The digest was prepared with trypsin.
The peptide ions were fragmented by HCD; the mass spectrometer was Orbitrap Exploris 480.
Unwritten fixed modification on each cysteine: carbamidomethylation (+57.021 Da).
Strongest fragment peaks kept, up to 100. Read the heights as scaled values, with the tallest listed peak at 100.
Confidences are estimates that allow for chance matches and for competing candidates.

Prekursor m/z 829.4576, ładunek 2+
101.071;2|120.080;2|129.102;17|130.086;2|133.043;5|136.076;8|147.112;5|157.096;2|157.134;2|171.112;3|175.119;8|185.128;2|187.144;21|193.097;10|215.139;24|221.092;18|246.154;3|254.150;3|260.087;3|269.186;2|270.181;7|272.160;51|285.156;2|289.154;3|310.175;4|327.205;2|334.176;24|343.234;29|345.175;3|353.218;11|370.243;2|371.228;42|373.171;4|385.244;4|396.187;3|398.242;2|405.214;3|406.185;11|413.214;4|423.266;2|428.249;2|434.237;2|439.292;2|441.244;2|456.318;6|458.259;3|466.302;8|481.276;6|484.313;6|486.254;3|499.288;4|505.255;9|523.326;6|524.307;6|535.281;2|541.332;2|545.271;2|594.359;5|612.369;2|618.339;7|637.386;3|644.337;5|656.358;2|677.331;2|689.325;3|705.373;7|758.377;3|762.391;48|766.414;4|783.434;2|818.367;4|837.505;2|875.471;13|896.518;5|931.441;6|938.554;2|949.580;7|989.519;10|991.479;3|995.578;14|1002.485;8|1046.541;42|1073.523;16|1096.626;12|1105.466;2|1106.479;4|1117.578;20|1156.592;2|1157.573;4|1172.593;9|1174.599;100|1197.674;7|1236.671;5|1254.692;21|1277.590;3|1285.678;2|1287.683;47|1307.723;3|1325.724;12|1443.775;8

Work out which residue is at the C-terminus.
Arginine, symbol R.

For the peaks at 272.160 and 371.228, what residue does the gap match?
The gap equals 99.068 and corresponds to valine (V), which has a residue mass of 99.068.

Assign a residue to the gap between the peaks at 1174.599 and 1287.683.
The observed gap, 113.084, agrees with the residue mass of leucine or isoleucine (L/I), 113.084.

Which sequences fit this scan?
- TLGVIGAGNIGSIVCAR - 0.99

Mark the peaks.
129.102 (internal-GV-CO) | 133.043 (immonium C(cam)) | 157.096 (internal-GV) | 171.112 (internal-LG) | 175.119 (y1) | 187.144 (a2) | 215.139 (b2) | 246.154 (y2) | 254.150 (b3-H2O) | 270.181 (internal-LGV) | 272.160 (b3) | 285.156 (internal-GNI) | 343.234 (a4) | 353.218 (b4-H2O) | 371.228 (b4) | 406.185 (y3) | 456.318 (a5) | 466.302 (b5-H2O) | 484.313 (b5) | 486.254 (y9-H2O(2+)) | 505.255 (y4) | 523.326 (b6-H2O) | 541.332 (b6) | 594.359 (b7-H2O) | 612.369 (b7) | 618.339 (y5) | 705.373 (y6) | 762.391 (y7) | 766.414 (b9-NH3) | 783.434 (b9) | 875.471 (y8) | 896.518 (b10) | 989.519 (y9) | 1046.541 (y10) | 1117.578 (y11) | 1156.592 (y12-H2O) | 1157.573 (y12-NH3) | 1174.599 (y12) | 1287.683 (y13) | 1443.775 (y15)

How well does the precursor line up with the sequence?
The theoretical m/z is 829.4563, which gives an error of +1.5 ppm.